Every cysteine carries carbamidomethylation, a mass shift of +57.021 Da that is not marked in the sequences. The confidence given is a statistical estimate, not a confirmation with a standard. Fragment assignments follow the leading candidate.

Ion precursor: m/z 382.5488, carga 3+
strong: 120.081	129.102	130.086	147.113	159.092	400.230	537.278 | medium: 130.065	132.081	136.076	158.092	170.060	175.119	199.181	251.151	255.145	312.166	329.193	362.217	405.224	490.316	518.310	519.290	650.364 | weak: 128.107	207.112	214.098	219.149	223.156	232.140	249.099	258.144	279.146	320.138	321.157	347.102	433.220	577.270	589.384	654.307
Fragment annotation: 120.08 immonium F, 129.10 y(1)-H2O, 130.09 y(1)-NH3, 147.11 y(1), 258.14 y(2)-H2O, 362.22 b(7) 2+, 654.31 y(6)
Matches:
1. KIHIGSSFEK (0.90)
Modified residues: none | Chemical formula: C52H84N14O15 | Monoisotopic mass: 1144.6241 Da | Precursor mass error: +0.4 ppm | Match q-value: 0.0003 | Precursor neutral mass: 1144.625 Da | Residues the ladder does not order: K1-I4, G5-S7, F8-E9

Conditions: Cleaved with trypsin. Instrument = Q Exactive.